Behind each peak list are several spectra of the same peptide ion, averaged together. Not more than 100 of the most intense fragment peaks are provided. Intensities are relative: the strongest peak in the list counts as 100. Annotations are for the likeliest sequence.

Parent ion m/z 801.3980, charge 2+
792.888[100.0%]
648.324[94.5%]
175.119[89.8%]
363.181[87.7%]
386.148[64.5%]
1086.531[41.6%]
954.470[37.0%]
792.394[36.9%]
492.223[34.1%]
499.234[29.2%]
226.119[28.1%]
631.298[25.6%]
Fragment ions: 175.119 -> y1; 226.119 -> internal PQ; 363.181 -> y3; 386.148 -> b3; 492.223 -> y4; 499.234 -> b4; 631.298 -> y5-NH3; 648.324 -> y5; 792.394 -> parent-H2O++; 792.888 -> parent-NH3++; 954.470 -> b8; 1086.531 -> y9-NH3
Rank 1: C[Carbamidomethyl]PQINLIDREGMR
Posterior probability: 99%
Mods: carbamidomethylation on C1
Monoisotopic mass: 1600.7814 Da
Matched intensity: 100%
Source protein: Uncharacterized protein YbiB (ybiB, P30177)
Residues whose order the peaks leave open: C1-Q3, N5-D8, G11-M12

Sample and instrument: The biological source of the sample is Escherichia coli. Ions fragmented via HCD.